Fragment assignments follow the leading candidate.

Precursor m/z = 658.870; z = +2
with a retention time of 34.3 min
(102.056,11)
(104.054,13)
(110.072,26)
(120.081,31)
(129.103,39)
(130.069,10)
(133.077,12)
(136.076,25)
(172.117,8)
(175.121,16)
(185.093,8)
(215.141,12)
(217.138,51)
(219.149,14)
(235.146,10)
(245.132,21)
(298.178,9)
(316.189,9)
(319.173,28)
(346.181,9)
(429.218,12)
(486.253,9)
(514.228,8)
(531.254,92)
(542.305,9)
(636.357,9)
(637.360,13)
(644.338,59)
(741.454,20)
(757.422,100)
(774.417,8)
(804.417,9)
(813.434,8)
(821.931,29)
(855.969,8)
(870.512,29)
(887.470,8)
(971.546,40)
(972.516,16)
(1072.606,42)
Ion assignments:
- 175.121: y1 +R
- 319.173: y3 +SG
- 531.254: y5 +PD
- 644.338: y6 +L
- 757.422: y7 +L
- 870.512: y8 +L
- 971.546: y9 +T
- 1072.606: y10 +T
- 245.132: b2 +ML
- 346.181: b3 +T
- 514.228: y5-NH3
- 429.218: b4-H2O
- 542.305: b5-H2O
- 217.138: a2
- 215.141: internal-LT
- 298.178: internal-LTT-H2O
- 316.189: internal-LTT
- 104.054: imm M
Rank 1: MLTTLLLPDSGR (confident, 99%)
Modifications: none
Monoisotopic mass: 1315.7170 Da
Share of listed intensity explained: 63%
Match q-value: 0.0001
Order taken from the database: M1-L2, P8-D9, S10-G11

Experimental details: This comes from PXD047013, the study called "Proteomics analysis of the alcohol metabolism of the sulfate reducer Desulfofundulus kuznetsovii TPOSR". Species sampled: Desulfofundulus sp. TPOSR. Conditions of this sample: strain: TPOSR (DSM 110707); genome: GCF_011393055.1; material: cells; treatment: lactate (20 mM) as electron donor; time: mid-exponential phase. Enzyme used for proteolysis: trypsin. Fragmentation was carried out by HCD, with Orbitrap Exploris 480 as the instrument.